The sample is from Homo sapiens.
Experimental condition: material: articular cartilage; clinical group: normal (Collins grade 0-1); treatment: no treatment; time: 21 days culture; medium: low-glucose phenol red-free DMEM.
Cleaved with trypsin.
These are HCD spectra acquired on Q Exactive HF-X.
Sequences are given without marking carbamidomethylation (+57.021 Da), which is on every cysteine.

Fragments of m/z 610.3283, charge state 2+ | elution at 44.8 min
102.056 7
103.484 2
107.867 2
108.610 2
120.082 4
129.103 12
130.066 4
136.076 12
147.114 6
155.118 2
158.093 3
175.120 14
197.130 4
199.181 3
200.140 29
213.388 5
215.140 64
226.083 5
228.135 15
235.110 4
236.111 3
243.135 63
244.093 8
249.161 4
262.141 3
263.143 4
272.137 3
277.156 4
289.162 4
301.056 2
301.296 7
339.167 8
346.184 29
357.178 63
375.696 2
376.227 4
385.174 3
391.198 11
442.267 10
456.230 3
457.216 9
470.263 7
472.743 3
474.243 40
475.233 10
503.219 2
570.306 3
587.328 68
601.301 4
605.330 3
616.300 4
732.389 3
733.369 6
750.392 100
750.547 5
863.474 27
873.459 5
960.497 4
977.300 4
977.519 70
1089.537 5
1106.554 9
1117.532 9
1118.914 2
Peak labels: E immonium = 102.056, Y immonium = 136.076, y1-NH3 = 158.093, y1 = 175.120, int(NL-CO) = 200.140, a2 = 215.140, int(EN-H2O) = 226.083, int(NL) = 228.135, b2 = 243.135, int(EN) = 244.093, int(LY-CO) = 249.161, y2-NH3 = 272.137, int(LY) = 277.156, y2 = 289.162, b3-H2O = 339.167, y3 = 346.184, b3 = 357.178, y6^2+ = 375.696, int(NLY) = 391.198, a4 = 442.267, y4-H2O = 456.230, y4-NH3 = 457.216, b4 = 470.263, y4 = 474.243, y5-NH3 = 570.306, y5 = 587.328, b5-NH3 = 616.300, y6-NH3 = 733.369, y6 = 750.392, y7 = 863.474, y8-NH3 = 960.497, y8 = 977.519, y9-NH3 = 1089.537, y9 = 1106.554
Top candidate: LENLYLQGNR
How sure: confident
Also possible: nothing close
PTMs: none
Chemical formula: C53H86N16O17
Calculated monoisotopic mass: 1218.6357 Da
Bonds covered: 9 of 9
Organism: Homo sapiens
Measured neutral mass: 1218.642 Da
Specificity: one end was not made by the enzyme
Order not fixed by the main ion series: none